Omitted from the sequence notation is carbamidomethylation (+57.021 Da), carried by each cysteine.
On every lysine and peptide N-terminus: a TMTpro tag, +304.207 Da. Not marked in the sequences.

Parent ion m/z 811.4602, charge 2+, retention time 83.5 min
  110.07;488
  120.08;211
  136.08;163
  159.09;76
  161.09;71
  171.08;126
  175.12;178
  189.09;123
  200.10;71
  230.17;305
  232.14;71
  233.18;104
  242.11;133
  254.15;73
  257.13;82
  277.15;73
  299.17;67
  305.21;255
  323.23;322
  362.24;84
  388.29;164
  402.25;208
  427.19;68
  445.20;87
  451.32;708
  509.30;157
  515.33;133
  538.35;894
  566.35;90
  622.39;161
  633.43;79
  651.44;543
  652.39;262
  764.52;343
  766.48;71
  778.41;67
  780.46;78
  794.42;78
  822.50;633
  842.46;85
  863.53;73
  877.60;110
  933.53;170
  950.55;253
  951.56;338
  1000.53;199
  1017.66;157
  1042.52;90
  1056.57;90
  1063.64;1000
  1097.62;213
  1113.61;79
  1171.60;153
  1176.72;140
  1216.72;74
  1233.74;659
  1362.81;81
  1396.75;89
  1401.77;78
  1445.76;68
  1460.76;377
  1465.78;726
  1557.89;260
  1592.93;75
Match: GFIGTFEDK, 0.99
Modifications: only the fixed ones; Formula: C63[13C]14H118N12[15N]4O21; Calculated monoisotopic mass: 1620.9009 Da; Error: +3.1 ppm; Bonds covered: 6 of 8; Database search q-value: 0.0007; Measured neutral mass: 1620.906 Da; Order taken from the database: G4-T5, F6-E7
Peaks accounted for: 451.32 -> y(1); 566.35 -> y(2); 842.46 -> y(4); 1000.53 -> y(6); 1113.61 -> y(7); 362.24 -> b(1); 509.30 -> b(2); 622.39 -> b(3); 780.46 -> b(5); 1056.57 -> b(7); 1171.60 -> b(8); 120.08 -> imm F; 305.21 -> whole tag

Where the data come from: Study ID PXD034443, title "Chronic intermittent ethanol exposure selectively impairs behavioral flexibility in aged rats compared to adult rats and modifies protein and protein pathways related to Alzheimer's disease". Species: Rattus norvegicus. Conditions of this sample: material: hippocampus; time: young adult (8 weeks old at start); tmt mix: ethanol gavage and water gavage rats; fraction: 7. Peptides were generated by digestion with trypsin. The experiment used Q Exactive HF as its mass spectrometer.